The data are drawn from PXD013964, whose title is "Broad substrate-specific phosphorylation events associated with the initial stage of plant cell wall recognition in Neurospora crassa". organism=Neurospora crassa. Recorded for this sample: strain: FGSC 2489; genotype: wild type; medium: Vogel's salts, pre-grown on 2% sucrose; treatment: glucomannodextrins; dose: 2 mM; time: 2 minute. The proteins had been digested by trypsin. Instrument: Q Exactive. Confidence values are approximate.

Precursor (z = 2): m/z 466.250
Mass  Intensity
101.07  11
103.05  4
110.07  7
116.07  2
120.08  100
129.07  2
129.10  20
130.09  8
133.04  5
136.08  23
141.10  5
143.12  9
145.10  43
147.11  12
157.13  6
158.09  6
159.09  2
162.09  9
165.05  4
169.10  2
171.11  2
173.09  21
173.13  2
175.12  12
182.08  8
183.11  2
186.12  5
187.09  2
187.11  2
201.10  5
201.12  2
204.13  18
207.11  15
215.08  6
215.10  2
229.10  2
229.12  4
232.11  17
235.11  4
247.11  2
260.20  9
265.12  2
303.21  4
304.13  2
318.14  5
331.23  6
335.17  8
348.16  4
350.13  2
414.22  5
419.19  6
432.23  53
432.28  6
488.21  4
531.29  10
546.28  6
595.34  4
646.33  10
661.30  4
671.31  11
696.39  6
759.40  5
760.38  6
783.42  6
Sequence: TAIDVPMGK
Match confidence: secure
Elemental formula: C40H70N10O13S
Monoisotopic mass: 930.4845 Da
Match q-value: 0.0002
Precursor neutral mass: 930.485 Da
Peak assignments: 129.10 (y1-H2O+) | 130.09 (y1-NH3+) | 145.10 (a2+) | 147.11 (y1+) | 173.09 (b2+) | 186.12 (y2-H2O+) | 187.11 (y2-NH3+) | 204.13 (y2+) | 318.14 (y3-NH3+) | 335.17 (y3+) | 414.22 (y4-H2O+) | 432.23 (y4+) | 531.29 (y5+) | 646.33 (y6+)